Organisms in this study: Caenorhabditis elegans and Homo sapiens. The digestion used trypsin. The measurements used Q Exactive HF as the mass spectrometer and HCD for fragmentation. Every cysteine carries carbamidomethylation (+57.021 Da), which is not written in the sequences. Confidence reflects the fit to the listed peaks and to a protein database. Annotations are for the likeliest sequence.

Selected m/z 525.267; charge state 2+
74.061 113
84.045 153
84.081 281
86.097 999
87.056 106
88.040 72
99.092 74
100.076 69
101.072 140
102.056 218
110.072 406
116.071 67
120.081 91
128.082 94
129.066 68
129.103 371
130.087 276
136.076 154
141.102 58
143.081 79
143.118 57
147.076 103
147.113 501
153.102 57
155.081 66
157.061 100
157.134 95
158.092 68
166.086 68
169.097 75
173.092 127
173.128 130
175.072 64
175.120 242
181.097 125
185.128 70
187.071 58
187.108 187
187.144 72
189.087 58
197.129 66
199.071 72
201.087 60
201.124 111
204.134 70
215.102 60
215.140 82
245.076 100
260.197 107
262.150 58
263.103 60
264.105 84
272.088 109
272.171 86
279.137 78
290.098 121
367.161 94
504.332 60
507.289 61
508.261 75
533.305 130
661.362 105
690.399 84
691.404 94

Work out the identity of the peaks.
imm. Q-NH3 84.045, imm. L/I 86.097, imm. D 88.040, imm. Q 101.072, a2 147.076, b2-H2O 157.061, y1-NH3 158.092, b2 175.072, y1 175.120, y2 262.150, b3-H2O 272.088, b3 290.098, y5 533.305, y6 661.362

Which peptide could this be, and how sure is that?
#1 SSDVQASISR (high, 99%)

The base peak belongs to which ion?
The signal at m/z 86.097 is annotated imm. L/I: the immonium ion of leucine or isoleucine.

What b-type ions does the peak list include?
b2 and b3.

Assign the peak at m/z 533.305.
m/z 533.305 is labelled y5, which refers to the last 5 residues (ASISR), charge 1+.